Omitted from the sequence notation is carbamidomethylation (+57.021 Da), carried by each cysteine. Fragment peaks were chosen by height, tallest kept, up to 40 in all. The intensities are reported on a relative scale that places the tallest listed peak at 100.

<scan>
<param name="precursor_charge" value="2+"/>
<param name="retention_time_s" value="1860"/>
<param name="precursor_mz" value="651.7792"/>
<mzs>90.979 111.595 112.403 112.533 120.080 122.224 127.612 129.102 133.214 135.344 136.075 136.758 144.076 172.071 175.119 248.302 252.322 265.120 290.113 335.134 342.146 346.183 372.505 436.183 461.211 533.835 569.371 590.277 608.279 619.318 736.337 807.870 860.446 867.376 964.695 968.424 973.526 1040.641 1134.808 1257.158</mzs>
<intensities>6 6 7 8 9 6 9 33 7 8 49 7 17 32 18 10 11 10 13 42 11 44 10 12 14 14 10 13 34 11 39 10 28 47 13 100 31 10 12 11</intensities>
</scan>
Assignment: NGYTMQFDGNR 99%
Molecular formula: C54H79N17O19S; Theoretical neutral mass: 1301.5459 Da; Measured neutral mass: 1301.544 Da
Peak assignments: 968.424 -> y8, 136.075 -> Imm-Y, 867.376 -> y7, 346.183 -> y3, 335.134 -> b3, 736.337 -> y6, 608.279 -> y5, 172.071 -> b2, 175.119 -> y1, 144.076 -> a2, 461.211 -> y4, 436.183 -> b4, 265.120 -> internal YT, 120.080 -> Imm-F

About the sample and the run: The sample was obtained from Prevotella intermedia ATCC 25611 = DSM 20706. Recorded for this sample: strain: ATCC 25611. Enzyme: trypsin. Instrument of acquisition: Orbitrap Fusion Lumos.